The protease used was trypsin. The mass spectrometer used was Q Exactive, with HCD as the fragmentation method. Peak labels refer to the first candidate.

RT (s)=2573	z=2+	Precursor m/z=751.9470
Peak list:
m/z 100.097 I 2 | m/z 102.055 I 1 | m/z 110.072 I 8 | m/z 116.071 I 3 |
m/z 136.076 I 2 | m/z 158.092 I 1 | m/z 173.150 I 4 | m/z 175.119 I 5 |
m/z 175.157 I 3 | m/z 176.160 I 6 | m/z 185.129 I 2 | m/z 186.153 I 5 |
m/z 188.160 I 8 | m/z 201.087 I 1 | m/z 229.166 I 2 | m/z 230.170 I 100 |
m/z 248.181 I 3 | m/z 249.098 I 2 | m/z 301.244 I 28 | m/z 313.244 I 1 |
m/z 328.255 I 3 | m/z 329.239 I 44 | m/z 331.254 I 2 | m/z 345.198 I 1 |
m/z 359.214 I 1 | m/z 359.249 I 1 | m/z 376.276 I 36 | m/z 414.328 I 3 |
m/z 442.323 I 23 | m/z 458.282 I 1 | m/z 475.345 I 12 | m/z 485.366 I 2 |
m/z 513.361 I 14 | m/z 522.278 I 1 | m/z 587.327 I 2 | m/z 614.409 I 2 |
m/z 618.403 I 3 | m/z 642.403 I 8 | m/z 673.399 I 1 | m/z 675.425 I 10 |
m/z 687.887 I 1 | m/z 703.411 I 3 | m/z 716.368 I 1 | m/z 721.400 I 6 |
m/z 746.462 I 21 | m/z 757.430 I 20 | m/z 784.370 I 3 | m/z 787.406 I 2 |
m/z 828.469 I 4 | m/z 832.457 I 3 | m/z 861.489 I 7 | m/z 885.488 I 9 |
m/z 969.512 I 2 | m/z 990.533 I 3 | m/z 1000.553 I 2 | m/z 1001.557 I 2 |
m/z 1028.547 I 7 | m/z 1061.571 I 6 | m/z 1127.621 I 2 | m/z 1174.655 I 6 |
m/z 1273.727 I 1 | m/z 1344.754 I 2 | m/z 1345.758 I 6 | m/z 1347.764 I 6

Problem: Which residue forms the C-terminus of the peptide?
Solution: K = lysine.

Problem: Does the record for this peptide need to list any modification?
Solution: Yes. On the peptide: a TMT 6/10/11-plex tag on the N-terminus, methylation on E8 and a TMT 6/10/11-plex tag on K10.

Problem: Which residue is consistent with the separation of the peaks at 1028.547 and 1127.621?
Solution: Difference 99.074, in line with valine (V) (residue mass 99.068).

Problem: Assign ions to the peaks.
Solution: 376.276 is y1 +K[+229.1629] | 475.345 is y2 +V | 618.403 is y3 +E[+14.0157] | 675.425 is y4 +G | 746.462 is y5 +A | 861.489 is y6 +D | 990.533 is y7 +E | 1061.571 is y8 +A | 1174.655 is y9 +L | 329.239 is b1 +[+229.1629]-V | 442.323 is b2 +L | 513.361 is b3 +A | 642.403 is b4 +E | 757.430 is b5 +D | 828.469 is b6 +A | 885.488 is b7 +G | 1028.547 is b8 +E[+14.0157] | 1127.621 is b9 +V | 359.249 is y1-NH3 | 522.278 is y8-H2O++ | 301.244 is a1 | 414.328 is a2 | 485.366 is a3 | 614.409 is a4 | 1000.553 is a8 | 185.129 is int. LA | 201.087 is int. AE | 102.055 is imm(E) | 230.170 is intact tag | 1001.557 is a8 13C

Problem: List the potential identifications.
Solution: [+229.1629]-VLAEDAGE[+14.0157]VK[+229.1629]
Confidence: probable, 90%

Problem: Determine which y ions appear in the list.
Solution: y1, y2, y3, y4, y5, y6, y7, y8 and y9.